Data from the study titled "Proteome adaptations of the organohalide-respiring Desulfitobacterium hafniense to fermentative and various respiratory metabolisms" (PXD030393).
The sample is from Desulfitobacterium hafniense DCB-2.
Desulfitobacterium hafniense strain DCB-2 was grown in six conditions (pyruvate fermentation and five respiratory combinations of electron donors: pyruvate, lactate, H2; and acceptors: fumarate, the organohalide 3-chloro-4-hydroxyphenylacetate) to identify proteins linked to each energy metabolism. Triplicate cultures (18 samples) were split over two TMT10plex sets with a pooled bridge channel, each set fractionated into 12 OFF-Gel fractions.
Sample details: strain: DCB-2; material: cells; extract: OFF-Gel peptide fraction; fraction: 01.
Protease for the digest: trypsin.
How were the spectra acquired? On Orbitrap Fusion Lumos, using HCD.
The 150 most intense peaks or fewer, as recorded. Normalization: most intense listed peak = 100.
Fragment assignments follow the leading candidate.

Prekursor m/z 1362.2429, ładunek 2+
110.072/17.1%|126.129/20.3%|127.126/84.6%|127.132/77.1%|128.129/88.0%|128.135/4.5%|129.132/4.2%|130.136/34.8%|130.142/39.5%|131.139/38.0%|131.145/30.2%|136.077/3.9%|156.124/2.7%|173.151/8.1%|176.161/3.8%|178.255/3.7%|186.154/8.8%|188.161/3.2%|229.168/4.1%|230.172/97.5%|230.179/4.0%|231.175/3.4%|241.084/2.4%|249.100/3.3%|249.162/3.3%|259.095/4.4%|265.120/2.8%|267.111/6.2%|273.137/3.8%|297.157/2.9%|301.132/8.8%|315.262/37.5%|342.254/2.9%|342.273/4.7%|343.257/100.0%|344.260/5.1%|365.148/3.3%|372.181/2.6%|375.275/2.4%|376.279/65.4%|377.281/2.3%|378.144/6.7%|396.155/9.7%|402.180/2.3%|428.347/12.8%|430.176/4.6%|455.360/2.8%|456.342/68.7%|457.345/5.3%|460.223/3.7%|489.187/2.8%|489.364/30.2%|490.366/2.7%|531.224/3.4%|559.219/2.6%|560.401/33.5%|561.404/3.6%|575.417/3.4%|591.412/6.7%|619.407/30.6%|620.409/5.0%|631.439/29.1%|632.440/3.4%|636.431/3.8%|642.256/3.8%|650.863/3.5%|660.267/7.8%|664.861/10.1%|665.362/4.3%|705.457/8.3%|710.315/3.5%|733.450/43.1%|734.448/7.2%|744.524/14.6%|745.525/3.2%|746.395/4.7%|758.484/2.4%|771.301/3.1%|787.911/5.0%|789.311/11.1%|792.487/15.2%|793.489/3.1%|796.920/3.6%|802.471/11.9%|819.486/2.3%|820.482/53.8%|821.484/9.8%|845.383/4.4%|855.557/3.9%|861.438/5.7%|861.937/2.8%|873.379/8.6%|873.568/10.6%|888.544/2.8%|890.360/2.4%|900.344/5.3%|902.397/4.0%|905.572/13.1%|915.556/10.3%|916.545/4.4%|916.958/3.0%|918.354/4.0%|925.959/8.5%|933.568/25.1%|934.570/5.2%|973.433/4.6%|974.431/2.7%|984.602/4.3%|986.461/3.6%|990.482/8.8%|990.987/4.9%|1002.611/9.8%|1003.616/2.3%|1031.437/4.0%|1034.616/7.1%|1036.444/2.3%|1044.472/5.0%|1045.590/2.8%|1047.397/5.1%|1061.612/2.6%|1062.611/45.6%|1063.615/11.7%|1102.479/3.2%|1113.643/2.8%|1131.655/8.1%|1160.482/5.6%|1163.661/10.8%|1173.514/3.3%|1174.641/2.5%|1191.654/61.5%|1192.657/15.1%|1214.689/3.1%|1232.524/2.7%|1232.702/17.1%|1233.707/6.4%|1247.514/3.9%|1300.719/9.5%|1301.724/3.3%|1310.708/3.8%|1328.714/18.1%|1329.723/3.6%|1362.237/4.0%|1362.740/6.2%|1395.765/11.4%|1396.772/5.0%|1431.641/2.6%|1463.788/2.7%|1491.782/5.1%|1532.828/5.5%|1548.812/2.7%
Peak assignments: 376.279 -> y1; 489.364 -> y2; 560.401 -> y3; 631.439 -> y4; 744.524 -> y5; 873.568 -> y6; 1002.611 -> y7; 1131.655 -> y8; 1232.702 -> y9; 1395.765 -> y10; 1532.828 -> y11; 343.257 -> b1; 456.342 -> b2; 619.407 -> b3; 733.450 -> b4; 820.482 -> b5; 933.568 -> b6; 1062.611 -> b7; 1191.654 -> b8; 1328.714 -> b9; 664.861 -> b9^2; 1491.782 -> b10; 746.395 -> b10^2; 796.920 -> b11^2; 861.438 -> b12^2; 925.959 -> b13^2; 990.482 -> b14^2; 855.557 -> y6-H2O; 984.602 -> y7-H2O; 1113.643 -> y8-H2O; 1214.689 -> y9-H2O; 802.471 -> b5-H2O; 915.556 -> b6-H2O; 916.545 -> b6-NH3; 1045.590 -> b7-NH3; 1310.708 -> b9-H2O; 787.911 -> b11-H2O^2; 916.958 -> b13-H2O^2; 315.262 -> a1; 428.347 -> a2; 591.412 -> a3; 705.457 -> a4; 792.487 -> a5; 905.572 -> a6; 1034.616 -> a7; 1163.661 -> a8; 1300.719 -> a9; 1463.788 -> a10; 1362.237 -> parent^2; 241.084 -> internal EE-H2O; 249.100 -> internal EH-H2O; 259.095 -> internal EE; 265.120 -> internal YT; 267.111 -> internal EH; 273.137 -> internal HY-CO; 301.132 -> internal HY; 365.148 -> internal YNS; 372.181 -> internal IEE; 378.144 -> internal EEH-H2O; 396.155 -> internal EEH; 402.180 -> internal HYT; 430.176 -> internal EHY; 489.187 -> internal TEEE; 531.224 -> internal EHYT; 559.219 -> internal EEHY; 110.072 -> H immonium; 136.077 -> Y immonium; 230.172 -> whole tag; 126.129 -> reporter ion; 127.126 -> reporter ion; 127.132 -> reporter ion; 128.129 -> reporter ion; 128.135 -> reporter ion; 129.132 -> reporter ion; 130.136 -> reporter ion; 130.142 -> reporter ion; 131.139 -> reporter ion; 131.145 -> reporter ion; 231.175 -> whole tag isotope; 344.260 -> b1 isotope; 377.281 -> y1 isotope; 457.345 -> b2 isotope; 490.366 -> y2 isotope; 561.404 -> y3 isotope; 620.409 -> b3 isotope; 632.440 -> y4 isotope; 665.362 -> b9^2 isotope; 734.448 -> b4 isotope; 745.525 -> y5 isotope; 793.489 -> a5 isotope; 821.484 -> b5 isotope; 861.937 -> b12^2 isotope; 934.570 -> b6 isotope; 990.987 -> b14^2 isotope; 1003.616 -> y7 isotope; 1063.615 -> b7 isotope; 1192.657 -> b8 isotope; 1233.707 -> y9 isotope; 1301.724 -> a9 isotope; 1329.723 -> b9 isotope; 1362.740 -> parent^2 isotope; 1396.772 -> y10 isotope
Peptide matches: {"(tmt)-LIYNSIEEHYTEEELAAIK(tmt)": 0.99}
Modified residues: a TMT 6/10/11-plex tag on the N-terminus and a TMT 6/10/11-plex tag on K19
Calculated mass: 2722.4471 Da
Intensity explained: 89%
Bond coverage: 18 of 18
Precursor neutral mass: 2722.471 Da
Order taken from the database: none